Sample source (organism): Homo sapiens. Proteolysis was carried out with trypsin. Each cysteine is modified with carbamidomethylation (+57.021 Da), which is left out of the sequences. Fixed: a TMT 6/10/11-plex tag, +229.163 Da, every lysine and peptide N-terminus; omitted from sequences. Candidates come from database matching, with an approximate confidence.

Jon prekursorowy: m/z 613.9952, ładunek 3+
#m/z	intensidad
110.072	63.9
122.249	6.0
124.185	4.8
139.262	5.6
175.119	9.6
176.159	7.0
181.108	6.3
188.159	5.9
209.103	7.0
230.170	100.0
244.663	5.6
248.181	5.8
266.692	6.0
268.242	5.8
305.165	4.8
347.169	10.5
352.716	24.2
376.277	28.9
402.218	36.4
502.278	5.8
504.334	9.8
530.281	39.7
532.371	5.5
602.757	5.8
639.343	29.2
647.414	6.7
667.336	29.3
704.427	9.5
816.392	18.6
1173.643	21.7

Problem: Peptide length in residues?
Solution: Its length is 13 residues.

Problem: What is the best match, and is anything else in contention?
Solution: GDQHPGSIDGDRK (confidence 0.99)

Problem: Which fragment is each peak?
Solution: 110.072 [H immonium]; 230.170 [tag ion]; 266.692 [y2^2]; 352.716 [y4^2]; 376.277 [y1]; 402.218 [b2]; 502.278 [a3]; 530.281 [b3]; 532.371 [y2]; 639.343 [a4]; 667.336 [b4]; 704.427 [y4]; 1173.643 [y9]

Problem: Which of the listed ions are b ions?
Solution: b2, b3 and b4.

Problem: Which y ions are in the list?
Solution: y1, y2, y4 and y9.

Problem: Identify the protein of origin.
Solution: Non-receptor tyrosine-protein kinase TNK1 (TNK1, Q13470), residues 462 to 474.

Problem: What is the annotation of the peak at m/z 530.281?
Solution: Peak at m/z 530.281, assigned b3: the first 3 residues (GDQ), charge 1+.